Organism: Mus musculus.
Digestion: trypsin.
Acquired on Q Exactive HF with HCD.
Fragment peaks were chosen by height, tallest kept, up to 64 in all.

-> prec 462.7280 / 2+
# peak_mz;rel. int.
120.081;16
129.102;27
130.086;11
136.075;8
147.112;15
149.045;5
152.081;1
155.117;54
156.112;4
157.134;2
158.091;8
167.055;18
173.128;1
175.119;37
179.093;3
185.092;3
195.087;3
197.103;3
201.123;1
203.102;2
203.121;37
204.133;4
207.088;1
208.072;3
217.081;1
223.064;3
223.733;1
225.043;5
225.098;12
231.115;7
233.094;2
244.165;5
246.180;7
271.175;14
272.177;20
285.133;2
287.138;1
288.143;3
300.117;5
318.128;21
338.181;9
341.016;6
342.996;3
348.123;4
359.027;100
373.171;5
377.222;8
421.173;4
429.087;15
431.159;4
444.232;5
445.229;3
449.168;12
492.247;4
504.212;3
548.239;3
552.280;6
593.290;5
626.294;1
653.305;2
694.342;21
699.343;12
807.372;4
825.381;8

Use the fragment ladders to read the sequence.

Since the precursor at m/z 462.7280 has charge 2+, its neutral mass is 923.441 Da.

Beginning at water plus a proton (19.018), read the y ions from the C-terminus:
y1 147.112: +128.094 = K
y2 246.180: +99.068 = V
y3 377.222: +131.042 = M
y4 492.247: +115.025 = D
y5 593.290: +101.043 = T
y6 694.342: +101.052 = T
y7 825.381: +131.039 = M
Delta mass, final y ion to intact peptide (MH+): 99.07 = V

Stepping through the b ions from the N-terminus, beginning from a proton (1.007):
b2 231.115: +230.108 = a gap that could be E + T, or M + V
b ion 548.239: +317.124 = a gap that could be M + W
MH+ - H2O - last b ion: 358.20 = unidentified residues

The peptide in the match is VMTTDMVK, at 923.446 Da by calculation.

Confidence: firm, 99%
Fragment ions: 129.102 y1-H2O+, 130.086 y1-NH3+, 147.112 y1+, 203.121 a2+, 231.115 b2+, 246.180 y2+, 288.143 y5-H2O++, 300.117 int(TTD-H2O), 318.128 int(TTD), 348.123 int(TDM), 377.222 y3+, 449.168 int(MTTD), 492.247 y4+, 548.239 b5+, 593.290 y5+, 694.342 y6+, 807.372 y7-H2O+, 825.381 y7+